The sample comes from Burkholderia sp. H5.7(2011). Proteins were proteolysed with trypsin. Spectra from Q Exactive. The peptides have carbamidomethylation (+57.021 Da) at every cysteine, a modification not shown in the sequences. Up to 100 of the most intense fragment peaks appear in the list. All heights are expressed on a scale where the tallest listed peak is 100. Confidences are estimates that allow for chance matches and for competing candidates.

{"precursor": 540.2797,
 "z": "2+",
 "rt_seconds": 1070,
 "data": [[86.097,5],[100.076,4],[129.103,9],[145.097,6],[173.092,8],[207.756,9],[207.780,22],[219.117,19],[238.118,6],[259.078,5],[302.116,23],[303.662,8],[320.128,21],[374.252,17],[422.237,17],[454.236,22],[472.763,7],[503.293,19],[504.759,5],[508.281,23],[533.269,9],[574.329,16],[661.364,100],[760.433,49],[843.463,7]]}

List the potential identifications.
ATM(+15.99)VSAEARK
Certainty: very strong, 99%
Other contenders: nothing close

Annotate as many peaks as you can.
y6 = 661.364 | y7 = 760.433 | b3-H2O = 302.116 | prec-CH4SO++ = 508.281 | y8++ = 454.236 | b3 = 320.128 | y4 = 503.293 | y8-CH4SO++ = 422.237 | y3 = 374.252 | y5 = 574.329 | y1-H2O = 129.103 | b2 = 173.092 | y8-CH4SO = 843.463 | y9-CH4SO++ = 472.763 | a2 = 145.097 | y9++ = 504.759